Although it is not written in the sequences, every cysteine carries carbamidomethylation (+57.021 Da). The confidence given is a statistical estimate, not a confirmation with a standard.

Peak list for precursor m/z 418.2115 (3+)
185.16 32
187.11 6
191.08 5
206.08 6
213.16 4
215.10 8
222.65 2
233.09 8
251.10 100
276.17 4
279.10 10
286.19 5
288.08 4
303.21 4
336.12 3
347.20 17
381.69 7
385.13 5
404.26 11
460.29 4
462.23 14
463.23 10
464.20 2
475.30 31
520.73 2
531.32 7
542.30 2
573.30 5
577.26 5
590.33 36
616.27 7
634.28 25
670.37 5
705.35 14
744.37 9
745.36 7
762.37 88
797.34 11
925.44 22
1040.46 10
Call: IVDYGDDATRK
Chance of being right: 99%
Modifications: none | Molecular formula: C53H85N15O20 | Theoretical neutral mass: 1251.6095 Da | Bonds covered: 8 of 10 | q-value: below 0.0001 | Protein match: Nucleoside diphosphate kinase (LMXM_34_3870, E9B6R5) | Protein positions: 75-85 | Taxon: Leishmania mexicana
Labelled peaks:
- a2, 185.16
- internal VD-CO, 187.11
- b2, 213.16
- internal VD, 215.10
- internal DY-CO, 251.10
- internal DY, 279.10
- y2-NH3, 286.19
- internal GDD, 288.08
- y2, 303.21
- internal DYG, 336.12
- y7^2+, 381.69
- y3, 404.26
- y8^2+, 463.23
- y4, 475.30
- y9^2+, 520.73
- y5-NH3, 573.30
- y5, 590.33
- y6, 705.35
- y7-H2O, 744.37
- y7, 762.37
- y8, 925.44
- y9, 1040.46

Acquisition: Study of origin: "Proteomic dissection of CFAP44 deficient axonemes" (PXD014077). Biological source: Leishmania mexicana MHOM/GT/2001/U1103. The study asks how loss of the axonemal protein CFAP44 changes the protein composition of the Leishmania mexicana flagellar axoneme. Flagellar skeletons were purified from CFAP44 knockout promastigotes and the parental Cas9 T7 line and compared by label-free quantitative proteomics. The proteins had been digested by trypsin. Instrument = Q Exactive; fragmentation = HCD.